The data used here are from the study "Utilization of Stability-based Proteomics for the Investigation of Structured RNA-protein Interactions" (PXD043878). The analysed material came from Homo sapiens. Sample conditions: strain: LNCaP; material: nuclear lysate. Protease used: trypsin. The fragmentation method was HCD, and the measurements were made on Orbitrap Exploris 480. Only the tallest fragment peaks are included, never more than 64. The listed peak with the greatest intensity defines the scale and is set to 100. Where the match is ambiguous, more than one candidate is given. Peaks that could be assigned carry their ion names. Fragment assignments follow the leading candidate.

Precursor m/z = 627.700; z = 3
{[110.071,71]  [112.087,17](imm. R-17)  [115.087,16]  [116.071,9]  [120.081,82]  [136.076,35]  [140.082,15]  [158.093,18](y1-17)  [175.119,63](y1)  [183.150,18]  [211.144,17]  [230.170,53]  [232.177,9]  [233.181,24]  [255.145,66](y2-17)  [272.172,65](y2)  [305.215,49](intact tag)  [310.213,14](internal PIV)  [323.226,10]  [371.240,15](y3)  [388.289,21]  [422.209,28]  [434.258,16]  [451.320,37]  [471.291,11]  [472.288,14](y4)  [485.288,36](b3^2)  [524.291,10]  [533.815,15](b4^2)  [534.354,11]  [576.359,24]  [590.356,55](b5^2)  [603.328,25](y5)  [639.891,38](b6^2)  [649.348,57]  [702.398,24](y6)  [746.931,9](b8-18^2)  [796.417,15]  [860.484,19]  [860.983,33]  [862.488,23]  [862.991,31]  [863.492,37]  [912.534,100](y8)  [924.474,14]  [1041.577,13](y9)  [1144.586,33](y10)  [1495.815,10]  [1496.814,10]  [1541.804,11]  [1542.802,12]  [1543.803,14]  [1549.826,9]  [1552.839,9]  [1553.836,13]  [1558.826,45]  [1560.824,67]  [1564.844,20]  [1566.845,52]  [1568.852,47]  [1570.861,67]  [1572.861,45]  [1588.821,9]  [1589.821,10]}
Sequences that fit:
  [TMTpro]-K[TMTpro]CEPIVMTVPR [very high, 99%]
Mods: a TMTpro tag on the N-terminus and a TMTpro tag on K1; Chemical formula: C71[13C]14H147N17[15N]4O21S2; Calculated mass: 1880.0873 Da; Bonds covered: 10 of 10; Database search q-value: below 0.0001; Precursor neutral mass: 1880.078 Da